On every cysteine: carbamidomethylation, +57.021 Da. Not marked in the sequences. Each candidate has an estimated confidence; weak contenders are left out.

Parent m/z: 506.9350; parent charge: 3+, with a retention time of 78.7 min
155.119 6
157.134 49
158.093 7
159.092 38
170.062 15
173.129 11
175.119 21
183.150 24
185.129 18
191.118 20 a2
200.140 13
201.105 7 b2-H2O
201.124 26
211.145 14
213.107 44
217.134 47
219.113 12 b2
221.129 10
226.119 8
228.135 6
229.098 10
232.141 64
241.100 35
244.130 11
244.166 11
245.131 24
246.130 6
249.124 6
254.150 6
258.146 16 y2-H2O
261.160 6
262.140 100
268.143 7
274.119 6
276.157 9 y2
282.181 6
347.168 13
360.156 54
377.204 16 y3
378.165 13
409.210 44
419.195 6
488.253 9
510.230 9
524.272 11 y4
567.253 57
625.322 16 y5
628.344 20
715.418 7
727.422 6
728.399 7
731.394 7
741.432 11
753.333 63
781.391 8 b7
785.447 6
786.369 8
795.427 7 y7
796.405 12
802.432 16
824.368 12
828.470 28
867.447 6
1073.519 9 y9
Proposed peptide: FAVKDYGLTFTEK
Est. probability: 0.90
Modifications: none; Theoretical neutral mass: 1517.7766 Da; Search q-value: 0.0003; From protein: Voltage-dependent anion-selective channel protein 3 (101739703, A0A8R2APP9); Taxon: Bombyx mori

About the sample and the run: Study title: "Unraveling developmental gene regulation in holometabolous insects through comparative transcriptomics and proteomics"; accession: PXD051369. Biological source: Bombyx mori. Proteolysis was carried out with trypsin. Acquired on Orbitrap Exploris 480 with HCD.